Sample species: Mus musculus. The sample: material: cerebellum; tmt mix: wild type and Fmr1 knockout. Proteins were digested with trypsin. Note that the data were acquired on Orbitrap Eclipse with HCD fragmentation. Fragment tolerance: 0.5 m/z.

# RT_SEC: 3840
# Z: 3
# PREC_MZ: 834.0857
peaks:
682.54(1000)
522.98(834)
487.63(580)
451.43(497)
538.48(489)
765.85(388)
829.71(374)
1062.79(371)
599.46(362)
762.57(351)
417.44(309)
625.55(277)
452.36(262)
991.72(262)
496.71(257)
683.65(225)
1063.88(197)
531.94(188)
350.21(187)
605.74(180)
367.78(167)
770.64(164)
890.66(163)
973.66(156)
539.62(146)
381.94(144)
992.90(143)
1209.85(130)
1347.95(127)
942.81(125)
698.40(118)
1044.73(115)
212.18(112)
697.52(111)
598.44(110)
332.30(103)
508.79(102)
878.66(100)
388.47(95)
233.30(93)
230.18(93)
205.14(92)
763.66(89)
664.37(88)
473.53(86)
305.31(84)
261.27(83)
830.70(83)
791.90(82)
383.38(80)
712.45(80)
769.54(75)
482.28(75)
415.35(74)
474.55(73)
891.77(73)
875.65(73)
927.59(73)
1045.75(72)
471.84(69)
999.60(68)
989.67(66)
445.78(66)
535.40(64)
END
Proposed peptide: (+304.21)-M(+15.99)FYAGTAFSDFLM(+15.99)GSSK(+304.21)
Estimated probability: 0.99
Close rivals: none found
Mods: a TMTpro tag on the N-terminus, oxidation on M1, oxidation on M13 and a TMTpro tag on K17
Formula: C101[13C]14H172N20[15N]4O33S2
Monoisotopic mass: 2499.2311 Da
Error: +1.7 ppm
Organism: Mus musculus
Neutral mass: 2499.235 Da
Residues whose order the peaks leave open: M1-F2, S9-F11
Matched peaks: 381.94 is b3²⁺, 415.35 is y5²⁺, 417.44 is b4²⁺, 445.78 is b5²⁺, 451.43 is y1, 471.84 is y6²⁺, 531.94 is b7²⁺, 538.48 is y2, 539.62 is y2 iso1, 599.46 is b2, 605.74 is b8²⁺, 625.55 is y3, 682.54 is y4, 683.65 is y4 iso1, 697.52 is b10-H2O²⁺, 762.57 is b3, 763.66 is b3 iso1, 829.71 is y5, 830.70 is y5 iso1, 890.66 is b5, 891.77 is b5 iso1, 942.81 is y6 or y15-H2O²⁺, 973.66 is b6-H2O, 991.72 is b6, 992.90 is b6 iso1, 1044.73 is b7-H2O, 1045.75 is b7-H2O iso1, 1062.79 is b7, 1063.88 is b7 iso1, 1209.85 is b8